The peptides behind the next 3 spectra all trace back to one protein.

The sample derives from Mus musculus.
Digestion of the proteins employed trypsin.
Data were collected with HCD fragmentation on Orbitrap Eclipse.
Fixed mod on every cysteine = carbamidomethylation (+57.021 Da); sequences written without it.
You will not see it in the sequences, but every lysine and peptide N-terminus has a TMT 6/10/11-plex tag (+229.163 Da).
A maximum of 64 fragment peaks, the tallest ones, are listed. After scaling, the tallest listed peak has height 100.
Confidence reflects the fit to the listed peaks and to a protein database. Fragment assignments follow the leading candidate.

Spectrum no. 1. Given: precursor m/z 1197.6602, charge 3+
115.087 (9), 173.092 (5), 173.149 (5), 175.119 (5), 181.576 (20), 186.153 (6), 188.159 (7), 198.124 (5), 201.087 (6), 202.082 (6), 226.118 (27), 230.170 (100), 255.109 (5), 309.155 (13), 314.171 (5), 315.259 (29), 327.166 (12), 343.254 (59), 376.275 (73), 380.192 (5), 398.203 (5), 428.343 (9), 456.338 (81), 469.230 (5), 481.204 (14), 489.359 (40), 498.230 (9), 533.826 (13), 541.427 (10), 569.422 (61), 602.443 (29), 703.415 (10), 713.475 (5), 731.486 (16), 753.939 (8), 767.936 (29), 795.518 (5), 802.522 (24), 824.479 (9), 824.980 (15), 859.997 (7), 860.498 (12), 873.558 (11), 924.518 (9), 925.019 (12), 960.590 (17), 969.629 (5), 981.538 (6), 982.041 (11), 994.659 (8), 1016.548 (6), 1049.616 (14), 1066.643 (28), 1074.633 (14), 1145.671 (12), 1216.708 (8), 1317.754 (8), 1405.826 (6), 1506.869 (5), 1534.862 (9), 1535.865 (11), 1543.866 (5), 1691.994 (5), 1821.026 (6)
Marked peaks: 173.092 is internal TA; 198.124 is internal PQ-28; 201.087 is internal AE; 202.082 is internal NS; 226.118 is internal PQ; 230.170 is tag ion; 309.155 is internal PQT-18; 314.171 is internal EIA; 315.259 is a1; 327.166 is internal PQT; 343.254 is b1; 376.275 is y1; 398.203 is internal PQTA; 428.343 is a2; 456.338 is b2; 469.230 is internal PLEE; 489.359 is y2; 498.230 is internal PERD; 533.826 is b7^2; 541.427 is a3; 569.422 is b3; 602.443 is y3; 703.415 is b10^2; 713.475 is y4-18; 731.486 is y4; 767.936 is b11^2; 795.518 is b5; 802.522 is y5; 824.479 is b12^2; 824.980 is b12^2 M+1; 859.997 is b13^2; 860.498 is b13^2 M+1; 873.558 is y6; 924.518 is b14^2; 925.019 is b14^2 M+1; 960.590 is y7; 981.538 is b15^2; 982.041 is b15^2 M+1; 1016.548 is b16-17^2; 1049.616 is b7-17; 1066.643 is b7; 1074.633 is y8; 1145.671 is y9; 1216.708 is y10; 1317.754 is y11; 1405.826 is b10; 1506.869 is a11; 1534.862 is b11; 1535.865 is b11 M+1
Sequence: LLIPERDPLEEIAENSPQTAANSAAELLK
Reliability: near certain

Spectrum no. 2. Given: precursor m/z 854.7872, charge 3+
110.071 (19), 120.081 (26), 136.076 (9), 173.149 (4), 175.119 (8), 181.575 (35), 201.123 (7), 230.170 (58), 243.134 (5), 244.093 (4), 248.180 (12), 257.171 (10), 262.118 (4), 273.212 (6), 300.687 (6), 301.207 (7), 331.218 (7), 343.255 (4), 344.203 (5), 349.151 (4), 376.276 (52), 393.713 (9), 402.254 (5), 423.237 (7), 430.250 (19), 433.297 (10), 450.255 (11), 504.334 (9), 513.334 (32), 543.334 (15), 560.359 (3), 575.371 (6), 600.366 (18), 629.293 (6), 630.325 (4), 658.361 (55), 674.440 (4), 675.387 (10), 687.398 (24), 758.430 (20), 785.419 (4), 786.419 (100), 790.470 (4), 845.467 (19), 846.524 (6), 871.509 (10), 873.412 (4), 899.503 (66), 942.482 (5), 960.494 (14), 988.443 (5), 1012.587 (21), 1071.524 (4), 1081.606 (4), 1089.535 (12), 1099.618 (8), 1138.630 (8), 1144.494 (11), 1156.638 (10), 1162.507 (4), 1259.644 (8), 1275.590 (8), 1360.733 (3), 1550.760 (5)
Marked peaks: 110.071 is immonium H; 120.081 is immonium F; 201.123 is internal LS; 230.170 is tag ion; 243.134 is internal EL; 244.093 is internal DQ; 257.171 is y2^2; 262.118 is internal GFG; 273.212 is a1; 300.687 is y3^2; 301.207 is b1; 344.203 is y4^2; 349.151 is internal SGFG; 376.276 is y1; 402.254 is a2; 423.237 is y6^2; 430.250 is b2; 513.334 is y2; 543.334 is b3; 600.366 is y3; 630.325 is y10^2; 658.361 is b4; 687.398 is y4; 758.430 is y5; 786.419 is b5; 845.467 is y6; 871.509 is a6; 899.503 is b6; 942.482 is y7-18; 960.494 is y7; 1012.587 is b7; 1071.524 is y8-18; 1081.606 is b8-18; 1089.535 is y8; 1099.618 is b8; 1138.630 is b9-18; 1156.638 is b9; 1259.644 is y10; 1360.733 is b11; 1550.760 is y13
Sequence: AELDQLLSGFGLEDSASSHK
Reliability: near certain

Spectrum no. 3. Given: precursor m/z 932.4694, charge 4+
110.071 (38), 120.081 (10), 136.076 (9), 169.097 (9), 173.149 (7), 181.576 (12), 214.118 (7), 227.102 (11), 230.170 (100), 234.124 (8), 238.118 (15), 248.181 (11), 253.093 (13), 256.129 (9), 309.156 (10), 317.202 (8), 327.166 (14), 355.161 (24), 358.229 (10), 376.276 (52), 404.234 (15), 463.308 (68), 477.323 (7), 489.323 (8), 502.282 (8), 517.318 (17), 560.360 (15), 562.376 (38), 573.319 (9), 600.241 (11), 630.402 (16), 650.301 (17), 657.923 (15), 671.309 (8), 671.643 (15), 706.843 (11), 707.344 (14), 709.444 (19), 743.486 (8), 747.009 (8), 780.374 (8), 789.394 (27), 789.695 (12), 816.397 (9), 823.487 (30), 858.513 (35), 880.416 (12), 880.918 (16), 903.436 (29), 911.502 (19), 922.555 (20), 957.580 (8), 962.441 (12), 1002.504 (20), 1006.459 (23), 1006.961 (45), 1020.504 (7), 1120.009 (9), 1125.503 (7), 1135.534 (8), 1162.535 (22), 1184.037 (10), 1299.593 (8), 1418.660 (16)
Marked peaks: 110.071 is immonium H; 120.081 is immonium F; 169.097 is internal PA; 214.118 is internal NV; 227.102 is internal PE; 230.170 is tag ion; 238.118 is internal PAS-18; 253.093 is internal HD; 256.129 is internal PAS; 327.166 is internal PASA; 355.161 is internal PEQ; 358.229 is b1; 376.276 is y1; 463.308 is y2; 502.282 is b3; 562.376 is y3; 573.319 is b4; 650.301 is b10^2; 671.309 is b16^3; 671.643 is b16^3 M+1; 706.843 is b11^2; 707.344 is b11^2 M+1; 709.444 is y4; 780.374 is b12^2; 789.394 is b6; 823.487 is y5; 880.416 is b14^2; 880.918 is b14^2 M+1; 903.436 is b7; 922.555 is y6; 1002.504 is b8; 1006.459 is b16^2; 1006.961 is b16^2 M+1; 1162.535 is b9; 1299.593 is b10
Sequence: QGSATDNVCHLFAEHDPEQPASAIVNFVSK
Reliability: near certain

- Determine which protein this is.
  Tensin-3 (Tns3, Q5SSZ5).

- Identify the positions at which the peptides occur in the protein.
  AELDQLLSGFGLEDSASSHK (423-442), LLIPERDPLEEIAENSPQTAANSAAELLK (1273-1301), QGSATDNVCHLFAEHDPEQPASAIVNFVSK (1402-1431).

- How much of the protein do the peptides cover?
  In residues: 79 of 1440, or 5%.